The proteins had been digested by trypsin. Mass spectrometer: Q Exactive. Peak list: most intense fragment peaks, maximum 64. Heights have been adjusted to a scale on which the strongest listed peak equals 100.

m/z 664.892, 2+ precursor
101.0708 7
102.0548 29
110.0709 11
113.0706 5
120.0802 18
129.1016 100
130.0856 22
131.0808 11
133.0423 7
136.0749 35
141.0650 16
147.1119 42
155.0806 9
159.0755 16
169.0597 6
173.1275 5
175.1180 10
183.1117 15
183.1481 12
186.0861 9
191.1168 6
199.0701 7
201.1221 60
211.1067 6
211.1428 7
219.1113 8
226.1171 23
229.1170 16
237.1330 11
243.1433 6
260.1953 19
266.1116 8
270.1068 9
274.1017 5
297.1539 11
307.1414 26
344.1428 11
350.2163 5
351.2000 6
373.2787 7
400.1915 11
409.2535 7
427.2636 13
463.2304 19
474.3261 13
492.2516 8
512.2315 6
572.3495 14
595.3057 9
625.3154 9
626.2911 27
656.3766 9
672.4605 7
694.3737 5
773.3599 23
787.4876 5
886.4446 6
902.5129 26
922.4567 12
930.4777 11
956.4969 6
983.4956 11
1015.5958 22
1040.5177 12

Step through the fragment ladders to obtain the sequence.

Charge 2+ and m/z 664.892 put the neutral mass of the precursor at 1327.769 Da.

y series, C-terminal end first, starting from the mass of water plus a proton (19.018):
y1 147.1119: +128.0941 = K
y2 260.1953: +113.0834 = L/I
y3 373.2787: +113.0834 = L/I
y4 474.3261: +101.0474 = T
y6 672.4605: +198.1344 = a mass that would fit V + V
y7 787.4876: +115.0271 = D
y8 902.5129: +115.0253 = D
y9 1015.5958: +113.0829 = L/I
Interval from the last y ion to the full peptide (MH+): 313.18 = residues left unassigned

Series: b; read from: N-terminus; start: a proton (1.007):
b2 186.0861: +185.0788 = tentatively A + N, or G + Q, order unknown
b4 427.2636: +241.1775 = tentatively K + L/I, order unknown
b 956.4969: +529.2333 = residues left unassigned
Remaining mass between the last b ion and MH+ - H2O: 354.27 = residues left unassigned

Joining the ladders at b 186.0861 and y 1015.5958: 128.10 = K

Partial sequence: (185.0788 Da)KLDD(198.1344 Da)TLLK. Leu and Ile weigh the same, so both are written L.

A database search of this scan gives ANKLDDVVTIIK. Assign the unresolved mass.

Gap 185.0788 -> AN (185.080)
Gap 198.1344 -> VV (198.137)
Whole peptide: calculated 1327.771 Da, measured 1327.769.

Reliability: 99%
Peak assignments:
- 147.11: y1
- 260.20: y2
- 373.28: y3
- 474.33: y4
- 672.46: y6
- 787.49: y7
- 902.51: y8
- 1015.60: y9
- 572.35: y10^2
- 186.09: b2
- 427.26: b4
- 956.50: b9
- 129.10: y1-H2O
- 130.09: y1-NH3
- 169.06: b2-NH3
- 297.15: b3-NH3
- 409.25: b4-H2O
- 656.38: precursor-NH3^2
- 344.14: int. LDD
Likely interfering peptide: ASEGPLFYGVC[Carbamidomethyl]K (2+), giving b2 159.08, y2 307.14, y4 463.23, y5 626.29, y6 773.36, y7 886.44, y8 983.50, y9 1040.52